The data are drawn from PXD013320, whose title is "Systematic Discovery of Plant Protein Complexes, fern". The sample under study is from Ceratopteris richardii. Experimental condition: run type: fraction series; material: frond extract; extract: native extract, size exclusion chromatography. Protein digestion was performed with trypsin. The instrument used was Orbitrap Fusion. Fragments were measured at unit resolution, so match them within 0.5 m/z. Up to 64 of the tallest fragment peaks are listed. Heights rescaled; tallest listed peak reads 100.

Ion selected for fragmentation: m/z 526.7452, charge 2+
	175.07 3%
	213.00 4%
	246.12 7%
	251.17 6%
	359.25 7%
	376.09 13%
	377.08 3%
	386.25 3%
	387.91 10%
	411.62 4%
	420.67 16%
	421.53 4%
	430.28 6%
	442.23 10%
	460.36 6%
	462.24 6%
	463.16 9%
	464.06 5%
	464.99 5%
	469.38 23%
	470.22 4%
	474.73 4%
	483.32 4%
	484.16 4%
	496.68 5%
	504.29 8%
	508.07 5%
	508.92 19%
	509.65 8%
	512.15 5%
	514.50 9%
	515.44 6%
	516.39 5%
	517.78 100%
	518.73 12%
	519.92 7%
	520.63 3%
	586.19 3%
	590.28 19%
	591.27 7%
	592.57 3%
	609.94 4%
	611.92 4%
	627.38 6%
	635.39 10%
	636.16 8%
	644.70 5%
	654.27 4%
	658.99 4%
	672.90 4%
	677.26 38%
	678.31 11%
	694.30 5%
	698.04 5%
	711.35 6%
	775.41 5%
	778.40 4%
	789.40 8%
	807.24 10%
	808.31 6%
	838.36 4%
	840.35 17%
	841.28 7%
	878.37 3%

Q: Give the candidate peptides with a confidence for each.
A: DPYSC[+57.0215]AIAR
P(correct): 99%

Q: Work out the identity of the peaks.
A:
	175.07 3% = y1
	213.00 4% = b2
	246.12 7% = y2
	251.17 6% = ?
	359.25 7% = y3
	376.09 13% = b3
	377.08 3% = b3 13C
	386.25 3% = ?
	387.91 10% = ?
	411.62 4% = ?
	420.67 16% = y7^2
	421.53 4% = ?
	430.28 6% = y4
	442.23 10% = ?
	460.36 6% = ?
	462.24 6% = ?
	463.16 9% = b4
	464.06 5% = ?
	464.99 5% = ?
	469.38 23% = y8^2
	470.22 4% = ?
	474.73 4% = ?
	483.32 4% = ?
	484.16 4% = ?
	496.68 5% = ?
	504.29 8% = ?
	508.07 5% = ?
	508.92 19% = ?
	509.65 8% = ?
	512.15 5% = ?
	514.50 9% = ?
	515.44 6% = ?
	516.39 5% = ?
	517.78 100% = precursor-H2O^2
	518.73 12% = ?
	519.92 7% = ?
	520.63 3% = ?
	586.19 3% = ?
	590.28 19% = y5
	591.27 7% = y5 13C
	592.57 3% = ?
	609.94 4% = ?
	611.92 4% = ?
	627.38 6% = ?
	635.39 10% = ?
	636.16 8% = ?
	644.70 5% = ?
	654.27 4% = ?
	658.99 4% = ?
	672.90 4% = ?
	677.26 38% = y6
	678.31 11% = y6 13C
	694.30 5% = b6
	698.04 5% = ?
	711.35 6% = ?
	775.41 5% = ?
	778.40 4% = ?
	789.40 8% = ?
	807.24 10% = b7
	808.31 6% = b7 13C
	838.36 4% = ?
	840.35 17% = y7
	841.28 7% = y7 13C
	878.37 3% = b8